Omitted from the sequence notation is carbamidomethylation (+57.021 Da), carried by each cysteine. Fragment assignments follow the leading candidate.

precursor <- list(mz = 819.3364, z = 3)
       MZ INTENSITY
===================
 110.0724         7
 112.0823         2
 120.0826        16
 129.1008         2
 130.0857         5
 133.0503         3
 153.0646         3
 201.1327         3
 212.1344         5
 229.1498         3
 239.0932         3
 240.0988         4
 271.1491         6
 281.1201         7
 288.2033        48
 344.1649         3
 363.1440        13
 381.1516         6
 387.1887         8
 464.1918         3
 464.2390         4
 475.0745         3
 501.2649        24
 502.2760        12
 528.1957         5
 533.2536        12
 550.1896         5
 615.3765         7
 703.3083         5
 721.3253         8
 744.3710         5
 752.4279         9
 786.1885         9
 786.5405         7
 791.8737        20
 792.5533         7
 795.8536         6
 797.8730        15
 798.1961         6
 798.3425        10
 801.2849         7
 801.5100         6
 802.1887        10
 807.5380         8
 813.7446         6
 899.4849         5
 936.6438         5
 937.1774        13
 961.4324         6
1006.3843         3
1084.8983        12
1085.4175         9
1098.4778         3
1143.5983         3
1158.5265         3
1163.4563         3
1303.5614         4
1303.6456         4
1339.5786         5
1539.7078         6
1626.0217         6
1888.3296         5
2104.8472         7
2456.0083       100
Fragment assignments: y2 +LR 288.2033; y5 +LVD 615.3765; y6 +H 752.4279; y9 +DEF 1143.5983; b3 +NEH 381.1516; b4 +M[Oxidation] 528.1957; b17²⁺ 1084.8983; b3-H2O 363.1440; b4-CH4SO 464.1918; p 2456.0083; imm. H 110.0724; imm. F 120.0826
Likeliest peptide: NEHM[Oxidation]SEDM[Oxidation]FCDEFHLVDLR
Est. probability: 90%
Mods: oxidation on M4 and oxidation on M8; Calculated monoisotopic mass: 2454.9879 Da; Precursor mass error: -0.2 ppm; Intensity explained: 40%; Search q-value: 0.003; Order not shown by the fragments: N1-H3, S5-C10, D11-F13, L15-D17, L18-R19

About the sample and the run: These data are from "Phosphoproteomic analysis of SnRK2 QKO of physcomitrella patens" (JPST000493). Phosphopeptide analysis by LC-MS/MS on a TripleTOF 5600; identification with Mascot and label-free quantification with Skyline. Sample details: organism: Physcomitrella patens. Digestion enzyme: trypsin. Measured on TripleTOF 5600.